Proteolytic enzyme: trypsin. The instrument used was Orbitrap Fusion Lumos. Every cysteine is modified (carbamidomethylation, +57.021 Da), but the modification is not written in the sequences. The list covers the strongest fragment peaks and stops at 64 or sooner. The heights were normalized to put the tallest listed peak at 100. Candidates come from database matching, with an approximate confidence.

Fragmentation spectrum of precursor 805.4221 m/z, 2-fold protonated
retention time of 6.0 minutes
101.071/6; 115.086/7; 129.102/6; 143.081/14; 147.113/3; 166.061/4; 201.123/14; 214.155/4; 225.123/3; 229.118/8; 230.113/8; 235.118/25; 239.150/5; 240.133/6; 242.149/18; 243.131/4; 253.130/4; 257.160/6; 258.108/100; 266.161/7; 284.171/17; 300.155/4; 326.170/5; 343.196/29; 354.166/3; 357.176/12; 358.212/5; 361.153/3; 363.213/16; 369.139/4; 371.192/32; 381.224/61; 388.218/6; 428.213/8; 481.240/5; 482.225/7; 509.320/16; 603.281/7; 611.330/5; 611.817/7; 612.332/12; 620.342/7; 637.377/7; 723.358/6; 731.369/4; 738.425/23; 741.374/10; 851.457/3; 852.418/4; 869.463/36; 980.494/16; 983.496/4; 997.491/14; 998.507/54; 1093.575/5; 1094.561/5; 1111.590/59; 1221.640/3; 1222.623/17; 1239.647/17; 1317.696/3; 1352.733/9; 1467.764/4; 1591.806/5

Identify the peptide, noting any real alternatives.
#1 AADLQLEMTQKPHK, 99%

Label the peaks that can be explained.
147.113 y1, 284.171 y2, 381.224 y3, 509.320 y4, 637.377 y5, 738.425 y6, 869.463 y7, 998.507 y8, 1111.590 y9, 1239.647 y10, 1352.733 y11, 1467.764 y12, 143.081 b2, 258.108 b3, 371.192 b4, 612.332 b6, 741.374 b7, 129.102 y1-18, 266.161 y2-18, 363.213 y3-18, 851.457 y7-18, 980.494 y8-18, 1093.575 y9-18, 1094.561 y9-17, 1221.640 y10-18, 1222.623 y10-17, 611.817 y10-17(2+), 481.240 b5-18, 482.225 b5-17, 115.086 a2, 230.113 a3, 343.196 a4, 201.123 int(DL-28), 214.155 int(LQ-28), 225.123 int(LE-18), 229.118 int(DL), 235.118 int(PH), 242.149 int(LQ), 243.131 int(LE), 257.160 int(QK), 300.155 int(ADL), 357.176 int(DLQ), 361.153 int(MTQ), 428.213 int(ADLQ), 101.071 imm. Q

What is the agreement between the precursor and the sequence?
The theoretical m/z is 805.4220, which gives an error of +0.2 ppm.

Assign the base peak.
The ion b3 accounts for m/z 258.108: the first 3 residues (AAD), charge 1+.

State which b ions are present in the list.
b2, b3, b4, b6 and b7.

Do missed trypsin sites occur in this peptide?
None.